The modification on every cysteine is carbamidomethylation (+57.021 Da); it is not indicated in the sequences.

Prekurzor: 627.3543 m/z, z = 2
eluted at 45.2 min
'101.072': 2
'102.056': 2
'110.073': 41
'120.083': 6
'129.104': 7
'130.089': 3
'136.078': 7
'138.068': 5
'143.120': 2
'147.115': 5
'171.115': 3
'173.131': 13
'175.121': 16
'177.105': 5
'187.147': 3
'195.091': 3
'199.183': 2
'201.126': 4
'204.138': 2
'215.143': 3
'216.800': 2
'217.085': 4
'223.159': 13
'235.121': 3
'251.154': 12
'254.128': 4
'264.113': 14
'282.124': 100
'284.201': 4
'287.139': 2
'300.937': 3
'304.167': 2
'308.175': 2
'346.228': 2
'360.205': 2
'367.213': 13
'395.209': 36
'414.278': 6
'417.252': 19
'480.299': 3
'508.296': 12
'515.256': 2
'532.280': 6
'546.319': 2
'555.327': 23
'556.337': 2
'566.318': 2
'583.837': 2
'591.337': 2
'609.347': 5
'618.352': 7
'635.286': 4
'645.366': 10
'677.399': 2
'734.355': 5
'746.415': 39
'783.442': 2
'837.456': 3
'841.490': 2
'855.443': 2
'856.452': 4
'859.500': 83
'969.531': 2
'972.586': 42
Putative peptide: SGHILTLDIER
Probability: 99%
Other contenders: n/a
Molecular formula: C54H92N16O18
Matched intensity: 82%
Order not fixed by the main ion series: none
Fragment ions: 175.12 (y1); 304.17 (y2); 417.25 (y3); 532.28 (y4); 645.37 (y5); 746.42 (y6); 859.50 (y7); 972.59 (y8); 555.33 (y9^2+); 583.84 (y10^2+); 282.12 (b3); 395.21 (b4); 508.30 (b5); 609.35 (b6); 837.46 (b8); 287.14 (y2-NH3); 515.26 (y4-NH3); 841.49 (y7-H2O); 546.32 (y9-H2O^2+); 264.11 (b3-H2O); 591.34 (b6-H2O); 254.13 (a3); 367.21 (a4); 480.30 (a5); 618.35 (precursor-H2O^2+); 187.15 (internal-LT-CO); 195.09 (internal-GH); 215.14 (internal-LT); 223.16 (internal-HI-CO); 251.15 (internal-HI); 308.18 (internal-GHI); 102.06 (imm(E)); 110.07 (imm(H))

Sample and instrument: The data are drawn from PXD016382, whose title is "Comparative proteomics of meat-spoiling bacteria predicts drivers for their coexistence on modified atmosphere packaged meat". Recorded for this sample: material: bacterial cells; medium: meat simulation medium; time: exponential growth phase. Proteins were cut into peptides with trypsin. Acquisition: HCD on Q Exactive HF-X.